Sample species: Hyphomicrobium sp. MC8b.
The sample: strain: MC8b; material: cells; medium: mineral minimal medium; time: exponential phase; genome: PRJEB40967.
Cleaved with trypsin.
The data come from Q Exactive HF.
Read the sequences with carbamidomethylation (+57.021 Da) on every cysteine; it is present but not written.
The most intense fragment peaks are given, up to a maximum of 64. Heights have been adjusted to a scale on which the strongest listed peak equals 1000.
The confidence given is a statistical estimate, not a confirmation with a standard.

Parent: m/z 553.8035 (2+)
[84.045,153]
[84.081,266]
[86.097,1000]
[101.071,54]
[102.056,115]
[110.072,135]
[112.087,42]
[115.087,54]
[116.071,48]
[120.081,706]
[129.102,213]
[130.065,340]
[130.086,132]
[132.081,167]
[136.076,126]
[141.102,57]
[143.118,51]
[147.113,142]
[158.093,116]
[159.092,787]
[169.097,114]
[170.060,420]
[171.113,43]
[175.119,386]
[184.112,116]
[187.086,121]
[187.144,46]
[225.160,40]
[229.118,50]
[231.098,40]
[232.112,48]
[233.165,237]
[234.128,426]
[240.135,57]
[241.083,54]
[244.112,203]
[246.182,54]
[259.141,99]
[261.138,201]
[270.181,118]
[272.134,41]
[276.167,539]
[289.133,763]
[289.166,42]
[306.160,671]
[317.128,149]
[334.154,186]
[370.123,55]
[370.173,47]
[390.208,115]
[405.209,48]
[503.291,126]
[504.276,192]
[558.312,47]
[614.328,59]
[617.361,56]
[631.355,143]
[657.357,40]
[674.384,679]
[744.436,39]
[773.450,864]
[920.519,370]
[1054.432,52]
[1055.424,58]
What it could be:
  WFVGLVETR [confident]
PTMs: none; Calculated monoisotopic mass: 1105.5920 Da; Backbone bonds with an ion: 8 of 8; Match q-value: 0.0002; Neutral mass: 1105.592 Da
Ion assignments:
- L/I immonium, 86.097
- y7, 773.450
- W immonium, 159.092
- F immonium, 120.081
- y6, 674.384
- a2, 306.160
- y2, 276.167
- y1, 175.119
- y8, 920.519
- y4, 504.276
- b2, 334.154
- E-18 immonium, 84.045
- internal VGL, 270.181
- y1-17, 158.093
- E immonium, 102.056
- y2-17, 259.141
- y5, 617.361
- internal GL-28, 143.118
- internal VE, 229.118
- y3, 405.209
- internal GL, 171.113
- R-17 immonium, 112.087
- y6-17, 657.357
- internal ET, 231.098